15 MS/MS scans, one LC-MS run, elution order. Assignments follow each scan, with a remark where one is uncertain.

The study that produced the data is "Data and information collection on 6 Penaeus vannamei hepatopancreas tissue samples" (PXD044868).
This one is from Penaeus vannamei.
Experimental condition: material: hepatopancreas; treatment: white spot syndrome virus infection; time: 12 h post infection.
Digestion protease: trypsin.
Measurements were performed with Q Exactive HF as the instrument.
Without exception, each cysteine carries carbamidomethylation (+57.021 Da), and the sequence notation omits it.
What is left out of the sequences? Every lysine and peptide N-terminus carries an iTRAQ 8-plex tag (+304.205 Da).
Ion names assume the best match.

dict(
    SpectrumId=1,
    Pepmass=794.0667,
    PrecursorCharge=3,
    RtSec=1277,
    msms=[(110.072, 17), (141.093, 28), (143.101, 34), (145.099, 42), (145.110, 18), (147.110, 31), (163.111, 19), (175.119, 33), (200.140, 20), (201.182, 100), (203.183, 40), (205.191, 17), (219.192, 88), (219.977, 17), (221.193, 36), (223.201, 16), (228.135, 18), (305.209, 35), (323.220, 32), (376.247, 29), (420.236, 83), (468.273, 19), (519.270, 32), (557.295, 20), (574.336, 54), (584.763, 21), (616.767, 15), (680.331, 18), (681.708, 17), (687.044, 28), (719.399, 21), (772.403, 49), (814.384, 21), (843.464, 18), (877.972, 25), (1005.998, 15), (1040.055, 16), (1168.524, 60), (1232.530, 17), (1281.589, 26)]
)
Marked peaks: y1 175.12, y4 519.27, y10 1232.53, y10²⁺ 616.77, b1 420.24, b2 557.30, b5²⁺ 574.34, y7-CH4SO 814.38, y10-CH4SO 1168.52, y10-CH4SO²⁺ 584.76, precursor-CH4SO³⁺ 772.40, immonium H 110.07
Candidates:
#1 DHTGKPPCPM[Oxidation]DCAIR selected as M+1 | 50%
#2 DHTGKP[Oxidation]PCPMDCAIR selected as M+1 | 5%
#3 DHTGKPP[Oxidation]CPMDCAIR selected as M+1 | 5%
#4 DHTGKPPCP[Oxidation]MDCAIR selected as M+1 | 5%

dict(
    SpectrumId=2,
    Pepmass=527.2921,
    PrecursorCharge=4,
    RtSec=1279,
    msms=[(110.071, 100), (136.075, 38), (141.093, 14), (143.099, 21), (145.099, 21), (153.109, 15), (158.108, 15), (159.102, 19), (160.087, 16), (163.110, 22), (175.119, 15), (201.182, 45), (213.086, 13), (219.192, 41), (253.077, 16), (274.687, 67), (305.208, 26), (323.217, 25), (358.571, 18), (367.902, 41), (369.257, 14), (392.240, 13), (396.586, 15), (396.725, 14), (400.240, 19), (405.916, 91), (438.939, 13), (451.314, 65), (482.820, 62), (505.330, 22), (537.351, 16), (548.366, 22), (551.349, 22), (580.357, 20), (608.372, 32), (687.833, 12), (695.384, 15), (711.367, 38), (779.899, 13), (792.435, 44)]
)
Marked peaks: y1 451.31, y2 548.37, y2²⁺ 274.69, b1 392.24, b2 505.33, b9²⁺ 711.37, b10²⁺ 779.90, immonium H 110.07, immonium Y 136.08, whole tag 305.21
Candidates:
#1 SLYEQQRPN[Deamidated]HPK | 25%
#2 SLYEQ[Deamidated]QRPNHPK | 10%
#3 SLYEQQ[Deamidated]RPNHPK | 10%

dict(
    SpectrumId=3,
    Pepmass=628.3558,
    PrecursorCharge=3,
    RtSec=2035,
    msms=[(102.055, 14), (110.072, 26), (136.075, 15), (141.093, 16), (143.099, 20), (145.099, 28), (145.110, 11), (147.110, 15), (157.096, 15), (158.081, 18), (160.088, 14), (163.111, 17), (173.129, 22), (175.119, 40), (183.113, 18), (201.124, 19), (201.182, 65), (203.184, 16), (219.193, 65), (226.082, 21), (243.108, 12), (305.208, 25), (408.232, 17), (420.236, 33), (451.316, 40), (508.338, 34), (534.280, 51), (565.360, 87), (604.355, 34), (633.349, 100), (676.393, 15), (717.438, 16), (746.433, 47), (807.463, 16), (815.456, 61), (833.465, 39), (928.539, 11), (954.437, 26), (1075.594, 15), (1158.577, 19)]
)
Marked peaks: y1 451.32, y2 508.34, y3 565.36, y5 807.46, b1 420.24, b3 534.28, b4 633.35, b5 746.43, b6 833.47, b8 1075.59, y4-NH3 676.39, b6-H2O 815.46, b7-H2O 928.54, internal GV 157.10, internal LS-CO 173.13, internal LS-H2O 183.11, internal LS 201.12, internal NQ 243.11, immonium E 102.06
Candidates:
#1 DGGVLSLENQGGK selected as M+1 | 99%

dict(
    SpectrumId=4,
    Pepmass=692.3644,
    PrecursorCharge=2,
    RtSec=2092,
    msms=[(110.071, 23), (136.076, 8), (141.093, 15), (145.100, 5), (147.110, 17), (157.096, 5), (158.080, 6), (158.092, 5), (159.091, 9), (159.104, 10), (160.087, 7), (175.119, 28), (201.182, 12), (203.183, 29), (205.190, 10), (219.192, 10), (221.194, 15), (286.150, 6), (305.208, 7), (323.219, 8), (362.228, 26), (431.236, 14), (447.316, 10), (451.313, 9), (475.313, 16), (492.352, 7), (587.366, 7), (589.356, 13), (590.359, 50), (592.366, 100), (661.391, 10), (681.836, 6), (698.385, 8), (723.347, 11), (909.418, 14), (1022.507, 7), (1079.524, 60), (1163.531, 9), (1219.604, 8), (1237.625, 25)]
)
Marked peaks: y1 175.12, y3 431.24, y5 723.35, y6 909.42, y7 1022.51, b1 362.23, b2 475.31, b3 661.39, y1-NH3 158.09, y2-NH3 286.15, a2 447.32, immonium Y 136.08, immonium W 159.09
Candidates:
#1 GLWYEQQR | 99%

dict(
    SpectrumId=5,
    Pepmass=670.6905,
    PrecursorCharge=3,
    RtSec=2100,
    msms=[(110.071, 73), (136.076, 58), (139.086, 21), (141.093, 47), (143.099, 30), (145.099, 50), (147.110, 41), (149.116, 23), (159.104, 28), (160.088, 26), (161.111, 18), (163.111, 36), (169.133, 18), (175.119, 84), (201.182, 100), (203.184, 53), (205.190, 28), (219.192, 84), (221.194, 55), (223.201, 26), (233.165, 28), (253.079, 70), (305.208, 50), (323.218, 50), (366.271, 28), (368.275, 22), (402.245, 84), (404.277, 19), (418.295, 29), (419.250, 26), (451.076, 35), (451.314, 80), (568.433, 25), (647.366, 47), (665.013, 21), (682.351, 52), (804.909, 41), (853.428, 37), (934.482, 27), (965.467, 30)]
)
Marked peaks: y1 175.12, y3 402.25, y8 965.47, y11²⁺ 682.35, b1 419.25, b3 647.37, b11²⁺ 804.91, precursor-NH3³⁺ 665.01, immonium Y 136.08
Candidates:
#1 NLDIERPSYTN[Deamidated]LNR | 60%

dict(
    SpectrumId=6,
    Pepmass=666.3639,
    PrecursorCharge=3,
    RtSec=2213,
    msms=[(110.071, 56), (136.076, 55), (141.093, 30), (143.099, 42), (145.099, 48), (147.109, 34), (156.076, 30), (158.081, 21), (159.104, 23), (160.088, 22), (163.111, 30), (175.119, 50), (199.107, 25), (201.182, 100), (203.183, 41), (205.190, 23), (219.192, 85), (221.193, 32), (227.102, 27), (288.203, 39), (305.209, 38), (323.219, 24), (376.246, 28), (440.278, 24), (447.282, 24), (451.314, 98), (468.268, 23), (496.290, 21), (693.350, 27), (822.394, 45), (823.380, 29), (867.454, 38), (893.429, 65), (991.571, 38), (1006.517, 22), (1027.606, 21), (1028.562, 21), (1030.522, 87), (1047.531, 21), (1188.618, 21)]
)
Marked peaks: y1 451.31, y6 991.57, y6²⁺ 496.29, b1 376.25, b2 447.28, b4 693.35, b5 822.39, b6 893.43, b7 1006.52, whole tag 305.21
Candidates:
#1 AAMDEAIPESNLK | 99%

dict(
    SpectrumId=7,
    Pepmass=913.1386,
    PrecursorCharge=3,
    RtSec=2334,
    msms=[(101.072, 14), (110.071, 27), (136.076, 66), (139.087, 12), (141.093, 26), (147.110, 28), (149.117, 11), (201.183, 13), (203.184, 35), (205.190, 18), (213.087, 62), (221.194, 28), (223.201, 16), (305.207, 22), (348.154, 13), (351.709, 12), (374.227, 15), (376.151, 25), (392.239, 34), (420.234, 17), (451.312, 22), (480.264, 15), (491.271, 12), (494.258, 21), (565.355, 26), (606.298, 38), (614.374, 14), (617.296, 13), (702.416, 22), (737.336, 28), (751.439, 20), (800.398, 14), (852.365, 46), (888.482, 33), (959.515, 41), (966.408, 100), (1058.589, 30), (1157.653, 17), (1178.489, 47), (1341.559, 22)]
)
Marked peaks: y2 614.37, y3 751.44, b1 392.24, immonium Q 101.07, immonium H 110.07, immonium Y 136.08
Candidates:
#1 SPAEASNEQELGEQVIHKY | 30%

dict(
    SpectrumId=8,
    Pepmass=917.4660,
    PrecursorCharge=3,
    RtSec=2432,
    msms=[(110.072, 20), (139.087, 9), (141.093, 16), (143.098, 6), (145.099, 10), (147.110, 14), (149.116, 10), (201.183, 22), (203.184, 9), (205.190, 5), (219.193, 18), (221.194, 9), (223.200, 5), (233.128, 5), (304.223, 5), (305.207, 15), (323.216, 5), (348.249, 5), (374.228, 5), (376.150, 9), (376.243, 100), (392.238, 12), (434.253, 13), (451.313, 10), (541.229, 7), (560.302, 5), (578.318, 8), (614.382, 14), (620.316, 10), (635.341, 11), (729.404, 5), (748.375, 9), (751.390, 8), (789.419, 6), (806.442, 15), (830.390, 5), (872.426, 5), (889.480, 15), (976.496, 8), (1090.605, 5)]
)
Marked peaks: y1 451.31, y2 614.38, y3 729.40, y6 1090.61, b1 434.25, b3 620.32, b4 748.38, b13²⁺ 830.39, immonium H 110.07
Candidates:
#1 EADQIDAATSSHETFLDYK selected as M+1 | 90%

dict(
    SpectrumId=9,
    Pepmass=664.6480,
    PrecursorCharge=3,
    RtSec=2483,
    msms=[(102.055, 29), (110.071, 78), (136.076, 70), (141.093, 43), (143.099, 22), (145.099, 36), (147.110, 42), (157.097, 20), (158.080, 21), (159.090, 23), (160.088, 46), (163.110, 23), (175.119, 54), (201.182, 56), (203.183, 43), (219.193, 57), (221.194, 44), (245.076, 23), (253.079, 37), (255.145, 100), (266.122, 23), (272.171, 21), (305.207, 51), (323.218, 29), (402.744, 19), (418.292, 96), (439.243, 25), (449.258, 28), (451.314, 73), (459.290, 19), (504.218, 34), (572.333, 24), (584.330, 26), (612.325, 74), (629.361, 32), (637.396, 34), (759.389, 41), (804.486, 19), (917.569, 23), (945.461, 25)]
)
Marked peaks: y4 504.22, b2 449.26, b3 612.33, b4 759.39, b6 945.46, a3 584.33, immonium E 102.06, immonium H 110.07, immonium Y 136.08
Candidates:
#1 SGYFADEAETIHQGY | 65%

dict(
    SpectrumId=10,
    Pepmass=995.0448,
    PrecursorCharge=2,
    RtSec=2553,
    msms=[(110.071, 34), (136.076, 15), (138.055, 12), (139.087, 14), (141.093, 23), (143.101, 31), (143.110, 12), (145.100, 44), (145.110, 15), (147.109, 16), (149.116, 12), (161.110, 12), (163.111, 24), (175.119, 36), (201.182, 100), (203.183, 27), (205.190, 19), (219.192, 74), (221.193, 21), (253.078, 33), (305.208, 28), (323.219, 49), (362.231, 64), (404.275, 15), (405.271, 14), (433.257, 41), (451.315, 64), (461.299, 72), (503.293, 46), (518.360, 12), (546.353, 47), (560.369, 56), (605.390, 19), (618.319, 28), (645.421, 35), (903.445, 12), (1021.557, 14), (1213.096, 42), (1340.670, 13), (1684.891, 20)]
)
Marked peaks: y1 451.32, b1 362.23, b3 546.35, b4 645.42, b7 1021.56, a2 405.27, a3 518.36
Candidates:
#1 GAIVFNDEASMVK | 70%

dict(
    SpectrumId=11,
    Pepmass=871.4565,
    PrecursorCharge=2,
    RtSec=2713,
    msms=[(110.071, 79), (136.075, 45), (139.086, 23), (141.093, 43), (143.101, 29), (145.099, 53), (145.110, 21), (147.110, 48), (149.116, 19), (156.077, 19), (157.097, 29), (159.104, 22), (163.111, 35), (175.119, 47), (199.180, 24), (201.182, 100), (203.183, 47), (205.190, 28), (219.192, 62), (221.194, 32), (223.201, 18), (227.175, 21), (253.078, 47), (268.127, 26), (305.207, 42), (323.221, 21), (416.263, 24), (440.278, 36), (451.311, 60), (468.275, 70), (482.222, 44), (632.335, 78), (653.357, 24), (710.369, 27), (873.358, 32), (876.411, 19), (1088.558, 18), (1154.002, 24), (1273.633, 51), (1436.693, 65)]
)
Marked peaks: y1 175.12, y4 416.26, y6 632.34, y8 876.41, y10 1088.56, y12 1273.63, b1 468.28, b3 653.36, a1 440.28, immonium Y 136.08
Candidates:
#1 YGQLVEDSEALGR selected as M+1 | 99%

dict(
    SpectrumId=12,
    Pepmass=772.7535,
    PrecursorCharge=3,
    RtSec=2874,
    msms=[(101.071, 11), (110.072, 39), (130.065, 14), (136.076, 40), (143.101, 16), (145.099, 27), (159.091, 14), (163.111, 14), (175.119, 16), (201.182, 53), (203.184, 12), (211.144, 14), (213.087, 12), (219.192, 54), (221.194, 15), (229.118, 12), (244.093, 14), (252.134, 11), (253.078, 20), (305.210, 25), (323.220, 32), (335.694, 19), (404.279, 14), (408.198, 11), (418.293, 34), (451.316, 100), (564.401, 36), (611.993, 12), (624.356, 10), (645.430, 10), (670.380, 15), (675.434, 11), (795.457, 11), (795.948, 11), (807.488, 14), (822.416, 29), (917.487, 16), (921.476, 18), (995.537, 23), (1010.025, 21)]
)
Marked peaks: y1 175.12, y5 624.36, y9 995.54, b5 822.42, b6 921.48, immonium H 110.07, whole tag 305.21
Candidates:
#1 TDSVDVLDAVGSNIVVNHR selected as M+2 | 65%

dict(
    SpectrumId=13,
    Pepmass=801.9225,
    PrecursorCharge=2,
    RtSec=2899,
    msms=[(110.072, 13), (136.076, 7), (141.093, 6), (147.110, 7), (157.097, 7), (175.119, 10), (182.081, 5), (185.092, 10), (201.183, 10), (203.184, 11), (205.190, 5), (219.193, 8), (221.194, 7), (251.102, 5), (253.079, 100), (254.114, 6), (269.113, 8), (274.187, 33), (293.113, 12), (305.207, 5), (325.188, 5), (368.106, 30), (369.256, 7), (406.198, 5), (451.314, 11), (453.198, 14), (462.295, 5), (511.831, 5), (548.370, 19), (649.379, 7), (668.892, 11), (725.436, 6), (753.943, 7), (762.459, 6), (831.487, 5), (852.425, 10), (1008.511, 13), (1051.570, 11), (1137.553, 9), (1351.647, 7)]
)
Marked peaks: y1 182.08, y2 269.11, y4 453.20, b4 649.38, b5 762.46, b8 1051.57, y2-H2O 251.10, b6-H2O 831.49, immonium Y 136.08
Candidates:
#1 TGSVISMAVPSSY | 90%

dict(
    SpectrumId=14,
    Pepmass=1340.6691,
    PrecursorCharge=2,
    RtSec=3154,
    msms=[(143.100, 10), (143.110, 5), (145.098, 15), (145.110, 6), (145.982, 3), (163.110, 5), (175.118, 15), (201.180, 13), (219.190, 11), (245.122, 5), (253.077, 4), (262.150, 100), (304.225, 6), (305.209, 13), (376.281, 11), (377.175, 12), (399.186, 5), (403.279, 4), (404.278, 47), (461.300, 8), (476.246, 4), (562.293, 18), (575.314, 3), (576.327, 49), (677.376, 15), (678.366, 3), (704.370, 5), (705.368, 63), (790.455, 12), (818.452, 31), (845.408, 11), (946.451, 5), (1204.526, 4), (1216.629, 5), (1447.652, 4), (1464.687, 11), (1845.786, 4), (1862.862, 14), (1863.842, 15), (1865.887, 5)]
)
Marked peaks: y1 175.12, y2 262.15, y3 377.18, y4 476.25, y8 845.41, y9 946.45, y11 1204.53, y13 1464.69, y17 1862.86, b1 404.28, b2 461.30, b3 576.33, b4 705.37, b5 818.45, b9 1216.63, y2-NH3 245.12, y13-NH3 1447.65, a1 376.28, a4 677.38, a5 790.46, internal PSVD 399.19, whole tag 305.21
Candidates:
#1 VGDEIPSVDLFEETPANSVN[Deamidated]SR | 95%

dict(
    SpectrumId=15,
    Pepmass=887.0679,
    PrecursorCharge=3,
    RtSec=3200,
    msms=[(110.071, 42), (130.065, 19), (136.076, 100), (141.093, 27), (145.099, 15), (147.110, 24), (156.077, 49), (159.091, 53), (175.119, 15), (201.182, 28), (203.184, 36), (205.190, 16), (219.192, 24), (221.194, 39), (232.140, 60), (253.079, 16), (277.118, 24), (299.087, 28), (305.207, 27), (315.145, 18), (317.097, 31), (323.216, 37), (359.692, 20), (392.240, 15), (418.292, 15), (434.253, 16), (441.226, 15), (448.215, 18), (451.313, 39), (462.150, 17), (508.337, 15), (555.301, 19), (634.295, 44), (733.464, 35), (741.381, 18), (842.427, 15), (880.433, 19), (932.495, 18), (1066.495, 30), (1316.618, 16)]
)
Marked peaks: y1 175.12, y2 232.14, y4 448.22, y5 634.30, y7 880.43, y9 1066.50, b1 392.24, b2 555.30, b3 741.38, b4 842.43, b10 1316.62, immonium Y 136.08, immonium W 159.09
Candidates:
#1 SYWTGGSDSAFEGEFVWTDGR selected as M+1 | 99%